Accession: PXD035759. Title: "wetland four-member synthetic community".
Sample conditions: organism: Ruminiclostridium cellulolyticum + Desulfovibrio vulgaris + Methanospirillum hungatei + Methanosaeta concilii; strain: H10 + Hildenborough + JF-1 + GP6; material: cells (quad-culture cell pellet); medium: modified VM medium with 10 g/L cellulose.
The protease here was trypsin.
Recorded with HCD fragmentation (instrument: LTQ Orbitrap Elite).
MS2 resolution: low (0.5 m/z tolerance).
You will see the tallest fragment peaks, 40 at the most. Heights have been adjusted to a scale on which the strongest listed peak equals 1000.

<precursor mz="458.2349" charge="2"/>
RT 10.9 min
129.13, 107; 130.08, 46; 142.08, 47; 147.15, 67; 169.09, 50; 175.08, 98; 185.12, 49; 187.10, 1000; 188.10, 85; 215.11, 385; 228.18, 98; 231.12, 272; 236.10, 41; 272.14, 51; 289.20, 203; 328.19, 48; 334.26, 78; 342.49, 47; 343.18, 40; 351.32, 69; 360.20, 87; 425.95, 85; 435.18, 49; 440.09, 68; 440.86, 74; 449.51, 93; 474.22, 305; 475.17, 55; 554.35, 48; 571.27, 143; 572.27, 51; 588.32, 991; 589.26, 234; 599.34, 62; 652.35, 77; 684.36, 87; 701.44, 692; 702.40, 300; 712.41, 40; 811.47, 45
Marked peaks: 187.10 a2, 588.32 y5, 701.44 y6, 215.11 b2, 474.22 y4, 702.40 y6+i, 589.26 y5+i, 289.20 y2, 571.27 y5-17, 175.08 y1, 449.51 precursor-18^2, 360.20 y3, 684.36 y6-17, 351.32 y6^2, 599.34 a6, 475.17 y4+i, 572.27 y5-17+i, 272.14 y2-17, 328.19 b3, 343.18 y3-17
Top hit: DVINNANR, 99%
Chemical formula: C36H62N14O14
Precursor error: -1.9 ppm
Cleavages seen: 6 of 7
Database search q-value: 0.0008
Protein match: Butirosin biosynthesis protein H N-terminal domain-containing protein (Ccel_2391, B8I5I8)
Organism: Ruminiclostridium cellulolyticum
Precursor neutral mass: 914.455 Da